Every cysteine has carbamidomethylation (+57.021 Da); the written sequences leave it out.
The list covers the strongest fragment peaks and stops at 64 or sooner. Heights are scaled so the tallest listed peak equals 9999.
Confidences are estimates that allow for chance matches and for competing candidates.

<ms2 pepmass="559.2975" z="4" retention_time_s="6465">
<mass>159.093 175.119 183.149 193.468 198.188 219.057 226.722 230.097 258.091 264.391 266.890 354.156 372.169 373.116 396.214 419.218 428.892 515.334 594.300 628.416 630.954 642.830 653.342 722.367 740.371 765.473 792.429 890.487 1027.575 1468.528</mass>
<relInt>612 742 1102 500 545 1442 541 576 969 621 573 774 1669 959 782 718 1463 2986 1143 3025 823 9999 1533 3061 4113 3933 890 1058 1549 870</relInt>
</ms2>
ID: SFHPLASPLPCDFHLLNLR
Conf.: 0.99
Theoretical neutral mass: 2233.1466 Da; From protein: Alpha-mannosidase 2x (Man2a2, Q8BRK9); Measured neutral mass: 2233.161 Da; Residues whose order the peaks leave open: S1-H3, P4-A6, D12-F13, L16-L18
Peak annotations:
| m/z | ion |
|---|---|
| 642.830 | y10 2+ |
| 740.371 | b7 |
| 765.473 | y6 |
| 722.367 | b7-H2O |
| 628.416 | y5 |
| 515.334 | y4 |
| 372.169 | b3 |
| 1027.575 | y8 |
| 653.342 | b6 |
| 428.892 | y10 3+ |
| 594.300 | y9 2+ |
| 258.091 | int PC |
| 373.116 | int PCD |
| 354.156 | b3-H2O |
| 175.119 | y1 |
| 419.218 | b8 2+ |
| 230.097 | int PC-CO |

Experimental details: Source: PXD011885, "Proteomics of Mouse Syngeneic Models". The sample originates from Mus musculus. The sample: strain: A20; tumor type: B cell lymphoma; extract: membrane-enriched fraction. Proteins were proteolysed with trypsin. The instrument in this experiment was Q Exactive; ions were fragmented by HCD.